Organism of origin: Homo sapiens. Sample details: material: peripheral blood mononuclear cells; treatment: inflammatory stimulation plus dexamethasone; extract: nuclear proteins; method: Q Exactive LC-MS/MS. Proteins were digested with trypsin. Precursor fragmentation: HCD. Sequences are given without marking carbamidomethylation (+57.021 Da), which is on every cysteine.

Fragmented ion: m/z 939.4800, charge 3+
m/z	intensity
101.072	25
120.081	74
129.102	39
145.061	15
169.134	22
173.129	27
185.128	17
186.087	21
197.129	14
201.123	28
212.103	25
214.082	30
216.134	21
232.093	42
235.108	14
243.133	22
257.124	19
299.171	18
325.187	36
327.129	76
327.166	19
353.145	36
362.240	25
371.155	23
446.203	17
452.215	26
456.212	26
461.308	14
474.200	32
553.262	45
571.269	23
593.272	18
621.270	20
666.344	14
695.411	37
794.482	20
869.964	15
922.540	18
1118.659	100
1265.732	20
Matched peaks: immonium Q at 101.072, immonium F at 120.081, y1-H2O at 129.102, b2 at 145.061, PV-CO internal at 169.134, SL-CO internal at 173.129, IA internal at 185.128, GQ internal at 186.087, PV internal at 197.129, SL internal at 201.123, PN internal at 212.103, b3-H2O at 214.082, SK internal at 216.134, b3 at 232.093, FS internal at 235.108, LE internal at 243.133, AGQ internal at 257.124, PVQ internal at 325.187, PND internal at 327.129, b4-H2O at 327.166, y3 at 362.240, b5-H2O at 456.212, y4 at 461.308, PNDF internal at 474.200, PNDFF internal at 621.270, y6 at 695.411, y7 at 794.482, y15++ at 869.964, y8 at 922.540, y10 at 1118.659, y11 at 1265.732
Match: SGSLEFSIAGQPNDFFPVQVSFVSKK selected as M+1
Match confidence: medium, 80%
Runners-up: SGSLEFSIAGQ(deam)PNDFFPVQVSFVSKK (very low, 10%)
The 1 Da shift has two readings: isotope or deamidation.
Precursor neutral mass: 2815.418 Da (M+1 peak)